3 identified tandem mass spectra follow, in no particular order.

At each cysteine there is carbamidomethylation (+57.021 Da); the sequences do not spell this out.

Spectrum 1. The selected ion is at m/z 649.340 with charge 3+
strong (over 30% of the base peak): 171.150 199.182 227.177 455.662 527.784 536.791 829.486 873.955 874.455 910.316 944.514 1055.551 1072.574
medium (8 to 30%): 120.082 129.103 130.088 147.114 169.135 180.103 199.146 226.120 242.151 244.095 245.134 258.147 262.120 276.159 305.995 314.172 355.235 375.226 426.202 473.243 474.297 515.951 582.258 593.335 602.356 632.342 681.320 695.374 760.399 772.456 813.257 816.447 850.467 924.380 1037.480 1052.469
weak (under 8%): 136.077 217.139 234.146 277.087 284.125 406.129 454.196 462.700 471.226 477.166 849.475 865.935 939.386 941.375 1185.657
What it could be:
1. (+43.01)-CCRKILQDGGLQVVEK: very likely
2. CCRK(+43.01)ILQDGGLQVVEK: long shot
Monoisotopic mass: 1944.9874 Da
Share of listed intensity explained: 61%
Order not shown by the fragments: C1-I5, G10-L11
Explained peaks, assuming the first: y1 at 147.11, y2 at 276.16, y3 at 375.23, y4 at 474.30, y5 at 602.36, y7 at 772.46, y8 at 829.49, y9 at 944.51, y10 at 1072.57, y10++ at 536.79, y11 at 1185.66, y11++ at 593.34, b6 at 874.46, y1-H2O at 129.10, y1-NH3 at 130.09, y2-H2O at 258.15, y10-NH3 at 1055.55, y10-H2O++ at 527.78, internal VV-CO at 171.15, internal VV at 199.15, internal IL-CO at 199.18, internal IL at 227.18, internal LQ at 242.15, internal QD at 244.10, internal ILQ at 355.24

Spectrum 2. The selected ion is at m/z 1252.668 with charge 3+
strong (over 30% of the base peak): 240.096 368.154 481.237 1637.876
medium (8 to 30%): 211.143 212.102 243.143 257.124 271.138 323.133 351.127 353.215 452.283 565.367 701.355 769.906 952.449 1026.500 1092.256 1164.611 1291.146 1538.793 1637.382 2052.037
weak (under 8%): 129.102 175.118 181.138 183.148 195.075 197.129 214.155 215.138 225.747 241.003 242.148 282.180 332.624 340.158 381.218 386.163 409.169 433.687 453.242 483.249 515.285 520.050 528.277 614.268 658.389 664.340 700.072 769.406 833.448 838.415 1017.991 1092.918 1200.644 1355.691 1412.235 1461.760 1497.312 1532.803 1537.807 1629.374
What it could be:
1. (+42.01)-QAQIPLAAVIKPFATIPSNESPLYLVNHGESGPVR: very likely
Monoisotopic mass: 3755.0046 Da
Share of listed intensity explained: 29%
Order not shown by the fragments: Q1-I4, P5-K11, P12-I16, P17-S21, P22-L23, L25-V26, G29-E30, S31-V34
Explained peaks: y1 at 175.12, y5 at 515.29, y7 at 701.36, y8 at 838.42, y9 at 952.45, y11 at 1164.61, y12++ at 664.34, y14 at 1537.81, y14++ at 769.41, y19 at 2052.04, y19++ at 1026.50, y24++ at 1291.15, y31++ at 1637.38, b4 at 483.25, y19-NH3++ at 1017.99, y14++ isotope at 769.91, y31++ isotope at 1637.88

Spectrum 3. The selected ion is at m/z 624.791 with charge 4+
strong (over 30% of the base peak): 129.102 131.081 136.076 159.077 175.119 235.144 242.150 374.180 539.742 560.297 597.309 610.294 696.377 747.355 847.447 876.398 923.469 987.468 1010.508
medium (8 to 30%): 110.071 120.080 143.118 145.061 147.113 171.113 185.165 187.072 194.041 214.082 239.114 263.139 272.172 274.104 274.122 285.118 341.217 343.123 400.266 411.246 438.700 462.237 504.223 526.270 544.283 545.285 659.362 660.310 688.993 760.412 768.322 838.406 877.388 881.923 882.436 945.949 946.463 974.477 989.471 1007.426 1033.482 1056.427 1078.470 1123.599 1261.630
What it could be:
1. TGSGESSGASGDKDHLYSTVCKPR: near certain
Monoisotopic mass: 2495.1347 Da
Share of listed intensity explained: 36%
Order not shown by the fragments: T1-G2, S3-E5, G8-A9, G11-H15
Explained peaks: y1 at 175.12, y2 at 272.17, y3 at 400.27, y4 at 560.30, y5 at 659.36, y6 at 760.41, y7 at 847.45, y8 at 1010.51, y9 at 1123.60, y14++ at 838.41, y15++ at 881.92, y17++ at 945.95, y18++ at 989.47, y19+++ at 688.99, b2 at 159.08, b4-H2O at 285.12, a2 at 131.08, internal SGE at 274.10, Imm-H at 110.07, Imm-Y at 136.08

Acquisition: In terms of species, the sample is from Homo sapiens. Dissociation method: HCD.